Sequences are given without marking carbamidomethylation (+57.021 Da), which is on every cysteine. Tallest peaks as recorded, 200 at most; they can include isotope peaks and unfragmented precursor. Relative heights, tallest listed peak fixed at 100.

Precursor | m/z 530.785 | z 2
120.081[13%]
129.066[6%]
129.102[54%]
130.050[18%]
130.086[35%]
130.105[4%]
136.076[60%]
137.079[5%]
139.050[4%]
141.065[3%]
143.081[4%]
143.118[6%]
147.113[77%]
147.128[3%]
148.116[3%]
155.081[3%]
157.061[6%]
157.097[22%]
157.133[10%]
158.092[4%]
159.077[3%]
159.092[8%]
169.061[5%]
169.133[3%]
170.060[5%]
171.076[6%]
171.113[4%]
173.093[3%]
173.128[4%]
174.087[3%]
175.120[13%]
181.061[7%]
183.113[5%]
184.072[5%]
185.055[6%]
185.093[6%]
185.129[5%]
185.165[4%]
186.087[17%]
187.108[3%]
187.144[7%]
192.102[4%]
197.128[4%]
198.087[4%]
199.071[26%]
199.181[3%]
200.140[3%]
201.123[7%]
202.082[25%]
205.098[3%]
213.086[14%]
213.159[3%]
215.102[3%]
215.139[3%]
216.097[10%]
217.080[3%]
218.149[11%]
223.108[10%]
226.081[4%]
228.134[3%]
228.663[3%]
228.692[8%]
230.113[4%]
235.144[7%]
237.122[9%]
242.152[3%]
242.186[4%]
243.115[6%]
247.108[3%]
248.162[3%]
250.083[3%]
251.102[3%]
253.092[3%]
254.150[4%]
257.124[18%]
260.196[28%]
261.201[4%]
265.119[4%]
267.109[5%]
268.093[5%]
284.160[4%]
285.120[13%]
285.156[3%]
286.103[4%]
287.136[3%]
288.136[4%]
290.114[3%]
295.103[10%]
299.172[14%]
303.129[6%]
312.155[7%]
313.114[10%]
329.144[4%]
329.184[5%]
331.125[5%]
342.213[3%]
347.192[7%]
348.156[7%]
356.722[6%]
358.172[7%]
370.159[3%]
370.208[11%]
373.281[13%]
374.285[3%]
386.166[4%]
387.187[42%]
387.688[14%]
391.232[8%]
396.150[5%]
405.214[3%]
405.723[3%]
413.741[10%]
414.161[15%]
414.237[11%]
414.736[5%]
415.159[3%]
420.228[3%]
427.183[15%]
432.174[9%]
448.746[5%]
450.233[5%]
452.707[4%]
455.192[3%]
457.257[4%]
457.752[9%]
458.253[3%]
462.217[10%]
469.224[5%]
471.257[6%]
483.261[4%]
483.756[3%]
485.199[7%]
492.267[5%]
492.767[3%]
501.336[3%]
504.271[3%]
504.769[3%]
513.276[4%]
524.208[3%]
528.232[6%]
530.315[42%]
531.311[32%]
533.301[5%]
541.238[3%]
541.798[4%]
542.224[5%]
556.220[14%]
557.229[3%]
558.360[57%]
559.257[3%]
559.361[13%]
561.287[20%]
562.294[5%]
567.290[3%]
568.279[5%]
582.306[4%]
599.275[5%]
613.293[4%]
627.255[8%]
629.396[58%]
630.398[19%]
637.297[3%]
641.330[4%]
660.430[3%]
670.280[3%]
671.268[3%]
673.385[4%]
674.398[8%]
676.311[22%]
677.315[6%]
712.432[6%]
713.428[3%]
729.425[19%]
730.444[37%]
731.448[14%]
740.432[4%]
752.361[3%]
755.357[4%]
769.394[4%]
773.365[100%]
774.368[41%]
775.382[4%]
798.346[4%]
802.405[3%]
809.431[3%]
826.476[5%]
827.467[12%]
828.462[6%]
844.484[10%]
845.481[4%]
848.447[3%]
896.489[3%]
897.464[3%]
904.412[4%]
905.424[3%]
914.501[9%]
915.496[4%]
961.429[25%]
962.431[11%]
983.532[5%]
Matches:
#1 [Acetyl]-SSNTAGQIIK - 99%
Modifications: acetylation on the N-terminus
Elemental formula: C44H77N13O17
Share of listed intensity explained: 37%
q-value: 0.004
Neutral mass: 1059.555 Da
Order not fixed by the main ion series: none
Peak assignments: 147.11: y1+ | 260.20: y2+ | 373.28: y3+ | 501.34: y4+ | 558.36: y5+ | 629.40: y6+ | 730.44: y7+ | 844.48: y8+ | 130.05: b1+ | 217.08: b2+ | 331.13: b3+ | 432.17: b4+ | 129.10: y1-H2O+ | 130.09: y1-NH3+ | 242.19: y2-H2O+ | 712.43: y7-H2O+ | 356.72: y7-H2O++ | 826.48: y8-H2O+ | 827.47: y8-NH3+ | 413.74: y8-H2O++ | 414.24: y8-NH3++ | 914.50: y9-NH3+ | 457.26: y9-H2O++ | 457.75: y9-NH3++ | 199.07: b2-H2O+ | 313.11: b3-H2O+ | 414.16: b4-H2O+ | 485.20: b5-H2O+ | 542.22: b6-H2O+ | 670.28: b7-H2O+ | 671.27: b7-NH3+ | 303.13: a3+ | 230.11: internal-TAG | 257.12: internal-AGQ | 287.14: internal-NTA | 299.17: internal-GQI | 358.17: internal-TAGQ | 370.21: internal-AGQI | 130.11: y1-H2O+ isotope | 148.12: y1+ isotope | 261.20: y2+ isotope | 374.29: y3+ isotope | 414.74: y8-NH3++ isotope | 458.25: y9-NH3++ isotope | 559.36: y5+ isotope | 630.40: y6+ isotope | 731.45: y7+ isotope | 845.48: y8+ isotope

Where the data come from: Proteins were proteolysed with trypsin. The spectra come from Q Exactive HF, and fragmentation was by HCD.